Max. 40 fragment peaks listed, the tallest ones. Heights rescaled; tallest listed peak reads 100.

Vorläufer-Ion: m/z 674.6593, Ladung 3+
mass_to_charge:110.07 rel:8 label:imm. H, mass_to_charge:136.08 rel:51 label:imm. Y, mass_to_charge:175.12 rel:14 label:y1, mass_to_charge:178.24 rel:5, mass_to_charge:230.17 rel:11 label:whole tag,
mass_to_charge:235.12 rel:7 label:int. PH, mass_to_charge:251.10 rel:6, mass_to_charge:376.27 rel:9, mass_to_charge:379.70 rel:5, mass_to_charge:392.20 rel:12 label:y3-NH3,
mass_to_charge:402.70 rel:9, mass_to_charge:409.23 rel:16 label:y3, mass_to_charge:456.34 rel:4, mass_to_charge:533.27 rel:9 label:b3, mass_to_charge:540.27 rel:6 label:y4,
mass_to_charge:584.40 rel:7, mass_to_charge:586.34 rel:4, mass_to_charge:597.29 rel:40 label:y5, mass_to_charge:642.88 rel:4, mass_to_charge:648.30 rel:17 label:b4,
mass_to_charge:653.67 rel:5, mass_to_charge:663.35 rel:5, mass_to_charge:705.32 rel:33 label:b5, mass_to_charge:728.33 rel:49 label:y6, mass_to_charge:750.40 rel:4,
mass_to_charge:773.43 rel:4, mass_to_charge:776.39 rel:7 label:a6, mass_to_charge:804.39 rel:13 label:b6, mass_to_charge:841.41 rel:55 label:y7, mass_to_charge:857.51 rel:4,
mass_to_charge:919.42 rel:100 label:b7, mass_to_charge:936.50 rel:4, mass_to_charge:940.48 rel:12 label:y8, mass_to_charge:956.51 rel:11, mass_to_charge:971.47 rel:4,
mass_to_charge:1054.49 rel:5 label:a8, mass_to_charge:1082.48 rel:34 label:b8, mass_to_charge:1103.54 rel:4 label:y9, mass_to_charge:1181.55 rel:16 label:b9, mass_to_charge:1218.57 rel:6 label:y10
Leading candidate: [TMT6plex]-SSEN[Deamidated]GVDYVIMGMPHR, probability 99%
Molecular formula: C83[13C]4H137N22[15N]O28S2
Theoretical neutral mass: 2020.9549 Da
Backbone bonds with an ion: 12 of 15
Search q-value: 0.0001
Taxon: Felis catus
Observed mass: 2020.956 Da
Residues the ladder does not order: S1-E3, P14-H15

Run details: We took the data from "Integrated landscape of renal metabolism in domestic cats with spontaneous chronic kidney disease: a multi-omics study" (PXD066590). Biological source: Felis catus. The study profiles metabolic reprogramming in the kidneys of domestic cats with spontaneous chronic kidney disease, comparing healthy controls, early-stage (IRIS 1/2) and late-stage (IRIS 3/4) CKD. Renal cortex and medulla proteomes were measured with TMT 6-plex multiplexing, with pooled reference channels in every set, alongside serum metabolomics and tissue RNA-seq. Experimental condition: material: kidney cortex. The proteins had been digested by trypsin. The instrument in this experiment was Orbitrap Fusion Lumos.